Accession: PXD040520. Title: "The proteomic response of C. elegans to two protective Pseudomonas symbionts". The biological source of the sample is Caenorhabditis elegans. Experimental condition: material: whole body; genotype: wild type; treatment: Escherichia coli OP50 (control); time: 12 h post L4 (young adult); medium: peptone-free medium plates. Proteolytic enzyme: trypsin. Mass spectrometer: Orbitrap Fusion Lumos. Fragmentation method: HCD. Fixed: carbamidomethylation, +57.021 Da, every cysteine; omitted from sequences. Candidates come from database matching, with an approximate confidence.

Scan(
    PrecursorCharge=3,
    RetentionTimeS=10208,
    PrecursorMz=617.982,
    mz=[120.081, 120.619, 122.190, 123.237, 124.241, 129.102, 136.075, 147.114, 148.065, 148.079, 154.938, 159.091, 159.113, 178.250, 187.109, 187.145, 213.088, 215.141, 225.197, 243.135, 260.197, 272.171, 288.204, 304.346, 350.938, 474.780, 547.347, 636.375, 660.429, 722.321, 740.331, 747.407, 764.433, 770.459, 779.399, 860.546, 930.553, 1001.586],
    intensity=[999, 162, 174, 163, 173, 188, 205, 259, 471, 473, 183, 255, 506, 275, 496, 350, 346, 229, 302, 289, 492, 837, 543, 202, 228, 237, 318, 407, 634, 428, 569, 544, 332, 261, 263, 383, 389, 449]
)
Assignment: NQDDVDSAFSLISSLLK (0.90)
PTMs: none
Share of listed intensity explained: 26%
Bonds covered: 6 of 16
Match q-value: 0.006
Precursor neutral mass: 1850.924 Da
Residues the ladder does not order: N1-F9, S10-L11
Matched peaks: 120.08 = Imm-F, 129.10 = y1-H2O, 147.11 = y1, 187.15 = y3 2+, 260.20 = y2, 547.35 = y5, 660.43 = y6, 860.55 = y8